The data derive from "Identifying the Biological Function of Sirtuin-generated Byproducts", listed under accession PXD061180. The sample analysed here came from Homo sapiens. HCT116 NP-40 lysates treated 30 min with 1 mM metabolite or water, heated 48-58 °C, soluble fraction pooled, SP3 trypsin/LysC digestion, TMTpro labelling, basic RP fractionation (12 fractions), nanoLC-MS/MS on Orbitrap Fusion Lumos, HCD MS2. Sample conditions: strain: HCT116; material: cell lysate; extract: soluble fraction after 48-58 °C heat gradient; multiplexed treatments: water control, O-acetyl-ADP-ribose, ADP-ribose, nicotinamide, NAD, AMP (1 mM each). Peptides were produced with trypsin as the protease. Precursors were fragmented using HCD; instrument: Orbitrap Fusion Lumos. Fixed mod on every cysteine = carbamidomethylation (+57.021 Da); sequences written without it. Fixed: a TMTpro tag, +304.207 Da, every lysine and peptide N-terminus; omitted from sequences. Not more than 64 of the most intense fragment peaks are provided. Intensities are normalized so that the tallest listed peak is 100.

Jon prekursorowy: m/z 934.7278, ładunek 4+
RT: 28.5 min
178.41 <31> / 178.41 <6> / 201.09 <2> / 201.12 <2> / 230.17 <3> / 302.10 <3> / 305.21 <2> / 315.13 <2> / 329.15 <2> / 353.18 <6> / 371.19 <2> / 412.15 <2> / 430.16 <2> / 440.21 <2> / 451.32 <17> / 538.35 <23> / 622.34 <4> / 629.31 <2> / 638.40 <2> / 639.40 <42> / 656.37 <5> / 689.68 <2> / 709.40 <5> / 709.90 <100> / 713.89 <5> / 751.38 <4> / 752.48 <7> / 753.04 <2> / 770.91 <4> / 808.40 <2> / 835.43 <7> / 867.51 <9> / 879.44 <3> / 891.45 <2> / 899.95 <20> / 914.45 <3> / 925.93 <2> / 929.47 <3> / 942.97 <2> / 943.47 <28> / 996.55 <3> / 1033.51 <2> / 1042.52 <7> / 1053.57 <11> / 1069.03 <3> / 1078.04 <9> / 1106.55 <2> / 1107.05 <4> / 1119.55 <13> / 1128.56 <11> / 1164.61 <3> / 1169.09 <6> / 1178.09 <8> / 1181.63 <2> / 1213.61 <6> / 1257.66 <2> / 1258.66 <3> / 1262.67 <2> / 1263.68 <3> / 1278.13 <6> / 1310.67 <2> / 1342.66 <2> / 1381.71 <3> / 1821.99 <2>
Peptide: TTDEGAKN[Deamidated]NEESPTATVAEQGEDITSK (good, 90%); else TTDEGAKNN[Deamidated]EESPTATVAEQGEDITSK (speculative, 5%)
The doubt is over which residue is modified.
PTMs: deamidation on N8
Calculated monoisotopic mass: 3734.8792 Da
Matched intensity: 60%
Bond coverage: 23 of 26
Source protein: Peptidyl-prolyl cis-trans isomerase FKBP5 (FKBP5, Q13451)
Residues the ladder does not order: T1-D3, P13-T14
Explained peaks for the first candidate: 639.40 y3, 943.47 b12^2, 538.35 y2, 899.95 b11^2, 451.32 y1, 1119.55 b16-H2O^2, 1053.57 y7, 1128.56 b16^2, 867.51 y5, 1078.04 b15^2, 1178.09 b17^2, 835.43 b10^2, 752.48 y4, 1042.52 b14^2, 1213.61 b18^2, 1169.09 b17-H2O^2, 1278.13 b19^2, 656.37 b7^2, 713.89 b8^2, 622.34 b3, 770.91 b9^2, 751.38 b4, 996.55 y6, 1381.71 y10, 879.44 b6, 1164.61 y8-NH3, 1069.03 b15-H2O^2, 302.10 int(DEG), 305.21 intact tag, 430.16 int(QGED), 201.09 int(AE), 1310.67 y9, 1033.51 b14-H2O^2, 808.40 b5, 201.12 int(TV), 1181.63 y8, 329.15 int(AEQ), 371.19 int(PTAT), 315.13 int(EQG)